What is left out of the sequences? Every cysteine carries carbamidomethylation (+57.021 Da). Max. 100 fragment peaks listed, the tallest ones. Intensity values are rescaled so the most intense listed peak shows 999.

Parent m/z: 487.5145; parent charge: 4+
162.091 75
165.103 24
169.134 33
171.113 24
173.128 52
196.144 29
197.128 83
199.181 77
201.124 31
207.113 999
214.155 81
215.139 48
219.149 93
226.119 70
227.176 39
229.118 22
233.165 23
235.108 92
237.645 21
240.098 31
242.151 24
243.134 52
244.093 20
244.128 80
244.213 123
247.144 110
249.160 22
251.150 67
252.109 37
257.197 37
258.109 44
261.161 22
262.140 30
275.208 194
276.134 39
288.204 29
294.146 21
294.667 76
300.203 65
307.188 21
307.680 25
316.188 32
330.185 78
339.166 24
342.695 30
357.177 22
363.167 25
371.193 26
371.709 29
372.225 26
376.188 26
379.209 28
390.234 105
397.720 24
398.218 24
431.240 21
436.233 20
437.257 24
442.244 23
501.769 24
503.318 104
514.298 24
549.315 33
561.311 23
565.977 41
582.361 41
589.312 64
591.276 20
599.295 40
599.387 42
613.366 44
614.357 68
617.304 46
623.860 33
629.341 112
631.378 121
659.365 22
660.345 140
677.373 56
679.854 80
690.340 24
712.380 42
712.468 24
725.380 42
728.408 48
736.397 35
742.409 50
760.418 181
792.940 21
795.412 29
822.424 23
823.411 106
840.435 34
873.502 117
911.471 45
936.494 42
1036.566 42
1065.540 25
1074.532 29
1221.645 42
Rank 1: SFQILHNAYLEQIDKK
ID confidence: confident
Alternatives: none in contention
Formula: C89H139N23O26; Intensity explained: 58%; Precursor neutral mass: 1946.029 Da; Residues the ladder does not order: S1-F2
Identified fragments:
mz,ion
199.181,int IL-CO
201.124,int ID-CO
207.113,a2
214.155,int QI-CO
215.139,int LE-CO
227.176,int IL
229.118,int ID
235.108,b2
240.098,int EQ-H2O
242.151,int QI
243.134,int LE
244.128,int DK
251.150,int LH
252.109,int HN
257.197,y2-H2O
258.109,int EQ
275.208,y2
276.134,int FQ
307.188,y5-H2O^2
307.680,y5-NH3^2
357.177,int QID
363.167,b3
371.193,int LEQ
371.709,y6-H2O^2
372.225,y3-H2O
390.234,y3
436.233,int LHNA
437.257,y7^2
503.318,y4
613.366,y5-H2O
631.378,y5
679.854,y11^2
736.397,y12^2
742.409,y6-H2O
760.418,y6
792.940,y13^2
822.424,b7-H2O
823.411,b7-NH3
840.435,b7
873.502,y7
911.471,b8
1036.566,y8
1074.532,b9
1221.645,y10

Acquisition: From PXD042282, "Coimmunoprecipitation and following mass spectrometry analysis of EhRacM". The origin of the sample is Entamoeba histolytica HM-1:IMSS. Protein digestion was performed with trypsin. The mass spectrometer was Orbitrap Fusion Lumos.